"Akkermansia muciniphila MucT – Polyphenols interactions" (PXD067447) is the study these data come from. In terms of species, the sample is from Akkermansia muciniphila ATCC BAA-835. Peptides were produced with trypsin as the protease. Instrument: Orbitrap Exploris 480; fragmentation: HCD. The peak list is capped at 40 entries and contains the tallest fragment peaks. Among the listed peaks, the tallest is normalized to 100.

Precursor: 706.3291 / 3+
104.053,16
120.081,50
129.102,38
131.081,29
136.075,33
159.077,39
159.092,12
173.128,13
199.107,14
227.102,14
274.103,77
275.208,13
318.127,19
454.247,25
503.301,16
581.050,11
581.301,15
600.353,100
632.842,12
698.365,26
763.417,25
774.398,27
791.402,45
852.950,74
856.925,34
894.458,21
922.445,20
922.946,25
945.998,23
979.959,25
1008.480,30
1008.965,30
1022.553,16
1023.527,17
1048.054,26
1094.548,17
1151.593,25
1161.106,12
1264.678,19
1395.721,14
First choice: TGDMMWMIEKMYPPMKK
How sure: confident
PTMs: none
Precursor mass error: -1.6 ppm
Share of listed intensity explained: 66%
Bond coverage: 13 of 16
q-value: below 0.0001
Species: Akkermansia muciniphila
Residues whose order the peaks leave open: T1-G2, P14-M15
Fragment assignments: 600.353 y5 | 274.103 b3 | 791.402 y12 2+ | 159.077 b2 | 129.102 y1-H2O | 856.925 y13 2+ | 136.075 Imm-Y | 131.081 a2 | 698.365 y11 2+ | 454.247 internal PPMK | 979.959 y15 2+ | 1151.593 y9 | 763.417 y6 | 922.946 y14 2+ iso1 | 894.458 y7 | 922.445 y14 2+ | 318.127 internal MW | 1264.678 y10 | 503.301 y4 | 1022.553 y8 | 104.053 Imm-M | 1395.721 y11 | 275.208 y2 | 632.842 y10 2+ | 159.092 Imm-W